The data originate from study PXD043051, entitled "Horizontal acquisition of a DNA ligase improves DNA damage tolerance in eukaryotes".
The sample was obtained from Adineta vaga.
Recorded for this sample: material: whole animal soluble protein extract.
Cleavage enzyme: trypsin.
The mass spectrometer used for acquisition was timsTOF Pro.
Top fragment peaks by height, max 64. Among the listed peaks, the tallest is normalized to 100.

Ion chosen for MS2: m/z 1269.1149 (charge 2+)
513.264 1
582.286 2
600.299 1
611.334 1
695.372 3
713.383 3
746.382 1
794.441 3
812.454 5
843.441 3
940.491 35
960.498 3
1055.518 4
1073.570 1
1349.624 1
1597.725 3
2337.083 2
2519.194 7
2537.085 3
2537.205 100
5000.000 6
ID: SLGINDLVNFDYMDPPPMETLR
Certainty: fairly confident, 90%
Lower-ranked matches: n/a
Modified residues: none
Calculated mass: 2536.1978 Da
Precursor error: +6.9 ppm
Matched intensity: 89%
Backbone bonds with an ion: 10 of 21
Observed mass: 2536.215 Da
Identified fragments:
mz,ion
746.382,y6
843.441,y7
940.491,y8
1055.518,y9
1349.624,y11
2337.083,y20
600.299,b6
713.383,b7
812.454,b8
1073.570,b10
1597.725,b14
582.286,b6-H2O
695.372,b7-H2O
794.441,b8-H2O
2537.205,precursor